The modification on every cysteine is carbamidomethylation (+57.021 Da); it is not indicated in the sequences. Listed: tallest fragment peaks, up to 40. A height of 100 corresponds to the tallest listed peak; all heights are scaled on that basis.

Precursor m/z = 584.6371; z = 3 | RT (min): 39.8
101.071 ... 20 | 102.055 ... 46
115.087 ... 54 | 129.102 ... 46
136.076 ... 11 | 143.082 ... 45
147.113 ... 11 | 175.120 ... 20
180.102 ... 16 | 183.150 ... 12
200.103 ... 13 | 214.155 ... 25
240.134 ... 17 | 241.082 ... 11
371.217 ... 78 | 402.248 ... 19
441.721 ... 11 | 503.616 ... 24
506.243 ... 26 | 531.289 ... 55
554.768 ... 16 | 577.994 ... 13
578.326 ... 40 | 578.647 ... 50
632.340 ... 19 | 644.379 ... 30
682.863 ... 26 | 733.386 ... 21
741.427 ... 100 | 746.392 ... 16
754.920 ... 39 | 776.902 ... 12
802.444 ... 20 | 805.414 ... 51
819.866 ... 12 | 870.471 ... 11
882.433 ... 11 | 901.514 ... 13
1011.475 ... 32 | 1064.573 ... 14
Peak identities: 115.087 (a2+), 805.414 (y16++), 102.055 (E immonium), 129.102 (y1-H2O+), 143.082 (b2+), 682.863 (y13++), 733.386 (y14++), 101.071 (Q immonium), 802.444 (y8+), 632.340 (y12++), 1064.573 (y10+), 901.514 (y9+), 200.103 (b3+), 776.902 (y15++), 136.076 (Y immonium), 147.113 (y1+)
Top candidate: AAGSTTAQYVGEKAAQAK - confident, 99%
Modifications: none; Molecular formula: C74H122N22O27; Theoretical neutral mass: 1750.8850 Da; Error: +2.6 ppm; Share of listed intensity explained: 38%; Backbone bonds with an ion: 9 of 17; Precursor neutral mass: 1750.889 Da; Order not fixed by the main ion series: A7-Q8, G11-A17

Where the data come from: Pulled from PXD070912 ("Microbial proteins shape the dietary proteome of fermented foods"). Sample details: material: tempeh; extract: SDS lysate, S-Trap tryptic peptides. The protease used was trypsin. Run on Orbitrap Exploris 480, fragmented with HCD.